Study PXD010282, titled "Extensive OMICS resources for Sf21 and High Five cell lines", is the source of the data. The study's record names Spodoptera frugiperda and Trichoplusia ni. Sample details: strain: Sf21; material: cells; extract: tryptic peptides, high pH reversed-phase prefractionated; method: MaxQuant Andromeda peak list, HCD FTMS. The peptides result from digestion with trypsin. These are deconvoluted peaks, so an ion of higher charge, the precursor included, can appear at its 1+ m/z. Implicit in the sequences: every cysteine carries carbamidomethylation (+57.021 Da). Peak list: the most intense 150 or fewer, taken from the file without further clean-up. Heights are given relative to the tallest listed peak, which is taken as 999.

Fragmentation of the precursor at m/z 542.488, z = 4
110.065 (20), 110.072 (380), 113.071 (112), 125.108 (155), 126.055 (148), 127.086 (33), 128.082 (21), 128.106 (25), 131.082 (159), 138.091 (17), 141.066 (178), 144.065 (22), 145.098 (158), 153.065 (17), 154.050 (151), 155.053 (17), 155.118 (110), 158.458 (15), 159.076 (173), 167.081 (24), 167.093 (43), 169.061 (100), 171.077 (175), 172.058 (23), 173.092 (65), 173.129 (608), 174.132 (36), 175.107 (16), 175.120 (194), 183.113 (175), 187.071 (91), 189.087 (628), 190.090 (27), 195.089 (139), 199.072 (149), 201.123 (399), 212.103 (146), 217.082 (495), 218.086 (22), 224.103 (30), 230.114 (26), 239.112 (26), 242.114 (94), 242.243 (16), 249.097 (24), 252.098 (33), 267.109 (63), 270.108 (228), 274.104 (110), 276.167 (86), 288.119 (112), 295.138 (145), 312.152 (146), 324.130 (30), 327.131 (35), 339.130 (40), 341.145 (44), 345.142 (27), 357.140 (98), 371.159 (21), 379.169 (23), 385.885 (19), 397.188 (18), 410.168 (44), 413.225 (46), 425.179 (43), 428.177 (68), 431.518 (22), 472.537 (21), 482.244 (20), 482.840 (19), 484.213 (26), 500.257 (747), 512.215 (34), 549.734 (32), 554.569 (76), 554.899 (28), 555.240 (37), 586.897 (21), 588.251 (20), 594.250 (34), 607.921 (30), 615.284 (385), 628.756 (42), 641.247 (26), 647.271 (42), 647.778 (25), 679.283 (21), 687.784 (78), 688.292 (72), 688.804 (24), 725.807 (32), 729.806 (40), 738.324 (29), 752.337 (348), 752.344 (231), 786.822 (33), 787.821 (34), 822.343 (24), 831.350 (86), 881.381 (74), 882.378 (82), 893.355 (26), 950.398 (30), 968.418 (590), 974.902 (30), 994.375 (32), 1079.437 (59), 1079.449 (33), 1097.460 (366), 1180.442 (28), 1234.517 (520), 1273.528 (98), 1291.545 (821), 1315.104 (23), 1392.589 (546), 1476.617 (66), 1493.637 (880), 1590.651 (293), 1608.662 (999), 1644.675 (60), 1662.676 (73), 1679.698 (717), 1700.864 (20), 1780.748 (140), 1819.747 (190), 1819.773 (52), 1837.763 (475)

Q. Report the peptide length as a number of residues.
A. 20 residues long.

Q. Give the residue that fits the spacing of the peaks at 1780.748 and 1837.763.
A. Gap of 57.015 observed, consistent with residue mass 57.021 for glycine (G).

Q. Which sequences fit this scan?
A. LSEGTADTTGHESEHDSHTR - 99%

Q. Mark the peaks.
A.
110.072,H immonium
131.082,internal-GT-CO
141.066,internal-GT-H2O
145.098,internal-TA-CO
159.076,internal-GT
167.093,internal-GH-CO
169.061,internal-EG-H2O
173.092,internal-TA
173.129,a2
174.132,a2 iso1
175.120,y1
183.113,b2-H2O
187.071,internal-EG
189.087,internal-SE-CO
190.090,internal-SE-CO iso1
195.089,internal-GH
199.072,internal-SE-H2O
201.123,b2
212.103,internal-GTA-H2O
217.082,internal-SE
218.086,internal-SE iso1
230.114,internal-GTA
239.112,internal-HT
249.097,internal-HE-H2O
267.109,internal-HE
270.108,internal-EGT-H2O
274.104,internal-SEG
276.167,y2
288.119,internal-EGT
312.152,b3-H2O
324.130,internal-GHE
345.142,internal-GTAD
413.225,y3
425.179,internal-TGHE
482.244,y4-H2O
500.257,y4
594.250,y16 3+
615.284,y5
752.344,y6
831.350,y15-H2O 2+
881.381,y7
882.378,y7 iso1
968.418,y8
974.902,y18-H2O 2+
1079.449,y9-H2O
1097.460,y9
1234.517,y10
1273.528,y11-H2O
1291.545,y11
1392.589,y12
1476.617,y13-NH3
1493.637,y13
1590.651,y14-H2O
1608.662,y14
1662.676,y15-NH3
1679.698,y15
1780.748,y16
1819.747,y17-H2O
1837.763,y17

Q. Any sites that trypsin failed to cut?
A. No missed cleavages.

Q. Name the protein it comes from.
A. Lateral signaling target protein 2 homolog (LOC118270289, A0A9R0DWL9, Spodoptera frugiperda), residues 379 to 398 (not unique: other genes encoding it, 1).